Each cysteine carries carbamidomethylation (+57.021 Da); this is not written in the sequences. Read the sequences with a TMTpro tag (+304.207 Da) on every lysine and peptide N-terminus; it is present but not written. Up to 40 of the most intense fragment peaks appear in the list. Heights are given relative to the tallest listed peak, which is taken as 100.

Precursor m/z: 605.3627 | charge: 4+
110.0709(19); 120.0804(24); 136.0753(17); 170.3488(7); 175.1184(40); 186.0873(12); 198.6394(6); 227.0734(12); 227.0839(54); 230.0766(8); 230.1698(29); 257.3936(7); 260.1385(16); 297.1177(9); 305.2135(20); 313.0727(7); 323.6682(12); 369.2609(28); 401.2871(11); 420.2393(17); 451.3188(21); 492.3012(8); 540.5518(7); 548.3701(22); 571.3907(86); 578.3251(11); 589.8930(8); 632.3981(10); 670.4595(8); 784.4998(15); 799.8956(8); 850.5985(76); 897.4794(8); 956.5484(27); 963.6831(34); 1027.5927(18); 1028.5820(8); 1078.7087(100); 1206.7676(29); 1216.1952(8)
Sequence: KLLDQGQAGDNVGILLR
Certainty: 99%
Mods: only the fixed ones
Calculated mass: 2417.4251 Da
Precursor mass error: -1.4 ppm
Explained intensity: 62%
Bond coverage: 13 of 16
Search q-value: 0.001
Measured neutral mass: 2417.422 Da
Fragment annotation: 175.1184 -> y1; 186.0873 -> internal-QG; 230.0766 -> internal-DN; 305.2135 -> tag ion; 369.2609 -> b1++; 401.2871 -> y3; 571.3907 -> y5; 578.3251 -> y11++; 632.3981 -> b6++; 670.4595 -> y6; 784.4998 -> y7; 850.5985 -> b2; 956.5484 -> y9; 963.6831 -> b3; 1027.5927 -> y10; 1078.7087 -> b4; 1206.7676 -> b5

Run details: The enzyme used for digestion was trypsin. MS/MS acquired on Orbitrap Exploris 480. Fragments with a clear isotope pattern were recalculated as singly charged ions.